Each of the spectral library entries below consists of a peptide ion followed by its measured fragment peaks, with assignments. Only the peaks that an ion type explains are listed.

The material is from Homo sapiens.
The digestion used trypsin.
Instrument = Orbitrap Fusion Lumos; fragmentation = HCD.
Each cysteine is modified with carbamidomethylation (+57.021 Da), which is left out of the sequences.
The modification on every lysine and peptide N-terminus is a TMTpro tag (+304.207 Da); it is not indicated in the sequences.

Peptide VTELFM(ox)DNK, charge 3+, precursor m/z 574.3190
120.080 44 immonium F
263.069 9 int. M(ox)D
295.110 4 int. FM(ox)
305.214 17 tag ion
376.287 6 a1
382.214 4 y4-CH4SO^2+
404.282 28 b1
410.137 5 int. FM(ox)D
414.215 5 y4^2+
451.319 40 y1
505.330 6 b2
548.335 6 y2-NH3
552.986 6 prec-CH4SO^3+
565.362 22 y2
606.378 4 a3
634.372 74 b3
662.380 4 y3-H2O
663.362 8 y3-NH3
680.391 100 y3
719.461 8 a4
729.445 3 b4-H2O
747.456 74 b4
827.425 10 y4
866.528 5 a5
894.524 25 b5
ID confidence: high

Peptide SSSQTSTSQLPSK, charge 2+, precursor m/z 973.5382
305.214 4 tag ion
392.246 8 b1
451.319 16 y1
461.266 3 b2-H2O
479.278 5 b2
538.350 5 y2
566.308 5 b3
635.403 100 y3
694.367 14 b4
748.487 17 y4
795.416 12 b5
876.542 5 y5
882.445 7 b6
963.577 10 y6
964.530 15 prec-H2O^2+
983.492 10 b7
1052.514 6 b8-H2O
1064.626 6 y7
1070.526 6 b8
1151.656 9 y8
1170.588 7 a9
1180.575 11 b9-H2O
1198.583 36 b9
1252.705 7 y9
1283.676 9 a10
1293.666 5 b10-H2O
1311.666 40 b10
1554.822 3 y12
ID confidence: high